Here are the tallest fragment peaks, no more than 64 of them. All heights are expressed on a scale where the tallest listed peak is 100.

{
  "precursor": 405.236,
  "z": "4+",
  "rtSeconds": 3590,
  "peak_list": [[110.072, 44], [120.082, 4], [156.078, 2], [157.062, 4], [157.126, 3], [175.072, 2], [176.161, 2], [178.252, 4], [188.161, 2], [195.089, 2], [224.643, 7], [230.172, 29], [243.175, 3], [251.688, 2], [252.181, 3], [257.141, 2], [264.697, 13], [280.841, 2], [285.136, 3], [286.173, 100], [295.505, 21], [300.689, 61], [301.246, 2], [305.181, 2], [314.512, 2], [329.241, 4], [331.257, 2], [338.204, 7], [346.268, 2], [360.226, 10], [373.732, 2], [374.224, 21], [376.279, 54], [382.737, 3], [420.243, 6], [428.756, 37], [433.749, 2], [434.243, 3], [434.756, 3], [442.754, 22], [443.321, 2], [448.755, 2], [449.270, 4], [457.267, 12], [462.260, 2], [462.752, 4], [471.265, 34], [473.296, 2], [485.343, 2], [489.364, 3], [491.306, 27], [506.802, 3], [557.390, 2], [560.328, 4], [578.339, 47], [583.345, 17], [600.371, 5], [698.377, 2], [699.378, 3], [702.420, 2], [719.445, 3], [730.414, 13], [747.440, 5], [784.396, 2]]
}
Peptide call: (tmt)-VRDFHGVSDK(tmt)
Assignment confidence: 99%
Competing matches: none found
PTMs: a TMT 6/10/11-plex tag on the N-terminus and a TMT 6/10/11-plex tag on K10
Formula: C66[13C]8H118N18[15N]2O20
Explained intensity: 63%
Bond coverage: 9 of 9
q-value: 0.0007
From protein: Large ribosomal subunit protein uL5 (rplE, B8G1X8)
Protein positions: 111-120
Species: Desulfitobacterium hafniense
Order not fixed by the main ion series: none
Ion assignments: [(376.279, "y1 +K(tmt)"), (491.306, "y2 +D"), (578.339, "y3 +S"), (329.241, "b1 +(tmt)-V"), (485.343, "b2 +R"), (243.175, "b2^2"), (600.371, "b3 +D"), (300.689, "b3^2"), (747.440, "b4 +F"), (374.224, "b4^2"), (442.754, "b5^2 +H"), (295.505, "b5^3"), (471.265, "b6^2 +G"), (314.512, "b6^3"), (473.296, "y2-18"), (560.328, "y3-18"), (583.345, "b3-17"), (730.414, "b4-17"), (433.749, "b5-18^2"), (434.243, "b5-17^2"), (462.260, "b6-18^2"), (462.752, "b6-17^2"), (301.246, "a1"), (719.445, "a4"), (195.089, "int. HG"), (257.141, "int. FH-28"), (285.136, "int. FH"), (110.072, "imm(H)"), (120.082, "imm(F)"), (230.172, "tag ion")]

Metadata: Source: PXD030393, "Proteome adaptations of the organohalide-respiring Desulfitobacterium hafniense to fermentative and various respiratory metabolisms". Taxon: Desulfitobacterium hafniense DCB-2. Experimental condition: strain: DCB-2; material: cells; extract: OFF-Gel peptide fraction; fraction: 10. The peptides result from digestion with trypsin. Mass spectrometer: Orbitrap Fusion Lumos. Fragmentation method: HCD.